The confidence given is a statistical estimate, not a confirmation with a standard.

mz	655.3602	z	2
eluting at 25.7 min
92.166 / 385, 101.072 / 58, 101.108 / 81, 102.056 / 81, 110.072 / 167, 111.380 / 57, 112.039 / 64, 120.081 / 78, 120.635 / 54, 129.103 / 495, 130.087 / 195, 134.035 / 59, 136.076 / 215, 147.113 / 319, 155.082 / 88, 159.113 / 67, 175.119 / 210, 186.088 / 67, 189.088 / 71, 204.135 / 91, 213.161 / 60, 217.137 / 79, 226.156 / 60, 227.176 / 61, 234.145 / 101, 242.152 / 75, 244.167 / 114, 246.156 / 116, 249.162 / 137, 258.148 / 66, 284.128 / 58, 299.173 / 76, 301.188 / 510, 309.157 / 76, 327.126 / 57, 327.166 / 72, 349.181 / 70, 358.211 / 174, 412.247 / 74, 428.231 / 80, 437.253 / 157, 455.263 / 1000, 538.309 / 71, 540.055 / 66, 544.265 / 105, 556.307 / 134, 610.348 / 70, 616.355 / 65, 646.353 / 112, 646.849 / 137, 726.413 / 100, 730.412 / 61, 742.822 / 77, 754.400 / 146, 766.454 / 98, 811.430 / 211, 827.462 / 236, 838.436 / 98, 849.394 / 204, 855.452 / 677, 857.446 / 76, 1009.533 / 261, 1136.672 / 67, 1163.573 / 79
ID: RQVC(+57.02)PLTPGPGK
Confidence: 0.99
Other candidates: nothing close
PTMs: carbamidomethylation on C4
Chemical formula: C56H96N18O16S
Calculated monoisotopic mass: 1308.6972 Da
Bond coverage: 7 of 11
From protein: Phospholipid transfer protein C2CD2L (C2cd2l, Q80X80)
Residues: 382-393
Precursor neutral mass: 1308.706 Da
Order not fixed by the main ion series: R1-C4, P5-L6
Fragment matches:
* 101.072 = immonium Q
* 101.108 = immonium K
* 129.103 = y1-H2O
* 130.087 = y1-NH3
* 147.113 = y1
* 155.082 = internal PG
* 204.135 = y2
* 301.188 = y3
* 309.157 = internal PGPG
* 358.211 = y4
* 428.231 = b7 2+
* 455.263 = y5
* 538.309 = y6-H2O
* 544.265 = b4
* 556.307 = y6
* 646.353 = precursor-H2O 2+
* 646.849 = precursor-NH3 2+
* 726.413 = a6
* 754.400 = b6
* 766.454 = y8
* 827.462 = a7
* 838.436 = b7-NH3
* 855.452 = b7
* 1009.533 = b9

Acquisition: The origin of the sample is Mus musculus. The sample: material: brain tryptic digest; dose: 100 ng peptide injected. Digestion enzyme: trypsin. Mass spectrometer: Q Exactive. Fragmentation method: HCD.